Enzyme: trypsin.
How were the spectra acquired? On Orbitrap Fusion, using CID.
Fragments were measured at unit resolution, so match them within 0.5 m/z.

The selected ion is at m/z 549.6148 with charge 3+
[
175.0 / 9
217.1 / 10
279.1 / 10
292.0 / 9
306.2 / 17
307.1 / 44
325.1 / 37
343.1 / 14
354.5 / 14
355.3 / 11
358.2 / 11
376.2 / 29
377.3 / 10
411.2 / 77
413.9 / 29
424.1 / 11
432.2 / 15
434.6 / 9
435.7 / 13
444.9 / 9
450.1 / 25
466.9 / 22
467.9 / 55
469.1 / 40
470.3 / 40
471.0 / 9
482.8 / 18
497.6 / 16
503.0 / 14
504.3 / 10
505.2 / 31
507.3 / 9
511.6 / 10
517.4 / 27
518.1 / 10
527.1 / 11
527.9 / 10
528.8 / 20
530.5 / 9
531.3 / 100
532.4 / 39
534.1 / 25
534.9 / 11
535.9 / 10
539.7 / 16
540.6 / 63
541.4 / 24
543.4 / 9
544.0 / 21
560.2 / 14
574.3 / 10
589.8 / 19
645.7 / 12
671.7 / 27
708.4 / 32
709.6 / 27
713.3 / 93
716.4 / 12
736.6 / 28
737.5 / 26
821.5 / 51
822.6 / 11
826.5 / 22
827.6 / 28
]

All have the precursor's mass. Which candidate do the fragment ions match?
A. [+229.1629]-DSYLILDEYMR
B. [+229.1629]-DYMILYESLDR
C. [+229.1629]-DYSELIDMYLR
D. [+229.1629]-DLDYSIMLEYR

A; [+229.1629]-DSYLILDEYMR.

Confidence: firm, 99%
Explained peaks: y5 713.3, b5^2 411.2, b6^2 467.9, b5 821.5, y7^2 470.3, b4 708.4, y6^2 413.9, b9^2 671.7, y6 826.5, b8^2 589.8, y2 306.2, b2 432.2, b5 M+1 822.6, y1 175.0